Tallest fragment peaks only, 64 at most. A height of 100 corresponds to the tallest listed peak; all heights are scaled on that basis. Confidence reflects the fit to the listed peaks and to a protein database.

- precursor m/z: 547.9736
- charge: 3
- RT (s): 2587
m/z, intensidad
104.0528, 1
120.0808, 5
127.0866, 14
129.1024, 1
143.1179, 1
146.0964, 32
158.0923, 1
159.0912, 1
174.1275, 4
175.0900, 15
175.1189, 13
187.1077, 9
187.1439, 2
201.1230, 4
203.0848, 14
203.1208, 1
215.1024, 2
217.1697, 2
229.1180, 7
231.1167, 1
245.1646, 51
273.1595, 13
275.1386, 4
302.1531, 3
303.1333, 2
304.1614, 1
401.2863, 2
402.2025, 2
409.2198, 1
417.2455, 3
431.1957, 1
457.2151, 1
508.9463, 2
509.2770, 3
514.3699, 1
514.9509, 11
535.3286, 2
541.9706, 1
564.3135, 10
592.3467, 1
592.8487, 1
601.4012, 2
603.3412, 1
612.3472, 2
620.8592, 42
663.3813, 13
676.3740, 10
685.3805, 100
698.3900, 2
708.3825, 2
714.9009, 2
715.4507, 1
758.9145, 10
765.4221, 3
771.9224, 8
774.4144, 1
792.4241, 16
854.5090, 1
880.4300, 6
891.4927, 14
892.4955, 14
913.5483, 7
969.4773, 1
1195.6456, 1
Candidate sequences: {"[Delta:H(2)C(2)]-VFEGNRPTNSILLR": 0.80}
Explained peaks: 175.1189 -> y1, 401.2863 -> y3, 514.3699 -> y4, 601.4012 -> y5, 715.4507 -> y6, 913.5483 -> y8, 535.3286 -> y9++, 592.3467 -> y10++, 620.8592 -> y11++, 685.3805 -> y12++, 758.9145 -> y13++, 273.1595 -> b2, 402.2025 -> b3, 158.0923 -> y1-NH3, 612.3472 -> y11-NH3++, 676.3740 -> y12-H2O++, 245.1646 -> a2, 541.9706 -> parent-H2O+++, 201.1230 -> SI internal, 457.2151 -> EGNR internal, 120.0808 -> Imm-F, 592.8487 -> y10++ M+1

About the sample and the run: Digestion: trypsin. Which instrument and fragmentation? Orbitrap Exploris 480 and HCD.